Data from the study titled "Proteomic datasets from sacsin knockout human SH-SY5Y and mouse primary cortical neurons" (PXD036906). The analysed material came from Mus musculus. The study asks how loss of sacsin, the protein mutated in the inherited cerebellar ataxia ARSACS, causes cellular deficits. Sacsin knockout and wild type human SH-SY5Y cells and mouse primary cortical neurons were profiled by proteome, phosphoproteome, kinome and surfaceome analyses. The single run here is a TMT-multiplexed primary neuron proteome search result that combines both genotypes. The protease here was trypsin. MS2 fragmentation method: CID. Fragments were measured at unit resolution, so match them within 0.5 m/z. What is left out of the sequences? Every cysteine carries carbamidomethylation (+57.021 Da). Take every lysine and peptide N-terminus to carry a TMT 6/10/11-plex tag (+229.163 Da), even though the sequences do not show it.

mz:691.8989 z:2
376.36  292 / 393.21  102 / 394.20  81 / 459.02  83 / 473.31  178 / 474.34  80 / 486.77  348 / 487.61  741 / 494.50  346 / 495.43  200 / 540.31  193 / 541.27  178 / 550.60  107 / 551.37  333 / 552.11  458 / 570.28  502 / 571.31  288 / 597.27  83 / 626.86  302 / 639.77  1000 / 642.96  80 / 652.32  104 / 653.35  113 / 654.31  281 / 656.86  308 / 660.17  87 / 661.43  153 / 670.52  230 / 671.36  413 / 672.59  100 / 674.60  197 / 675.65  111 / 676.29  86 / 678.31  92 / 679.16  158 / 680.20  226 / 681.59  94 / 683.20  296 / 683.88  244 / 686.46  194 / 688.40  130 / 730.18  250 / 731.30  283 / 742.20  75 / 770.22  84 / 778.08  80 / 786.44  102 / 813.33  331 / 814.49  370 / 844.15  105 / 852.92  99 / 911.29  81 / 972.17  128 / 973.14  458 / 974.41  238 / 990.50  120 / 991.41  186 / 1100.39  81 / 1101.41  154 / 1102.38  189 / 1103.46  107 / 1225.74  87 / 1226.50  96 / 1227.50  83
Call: YFICPPK
Probability correct: 99%
Lower-ranked matches: n/a
Molecular formula: C61[13C]8H105N11[15N]2O14S
Calculated mass: 1381.7834 Da
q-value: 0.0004
From protein: CAP-Gly domain-containing linker protein 3 (Clip3, B9EHT4)
Location: 344-350
Protein's organism: Mus musculus
Peaks accounted for:
570.28 → y(3)+
813.33 → b(4)+
376.36 → y(1)+
730.18 → y(4)+
540.31 → b(2)+
473.31 → y(2)+
990.50 → y(6)+
653.35 → b(3)+
393.21 → b(1)+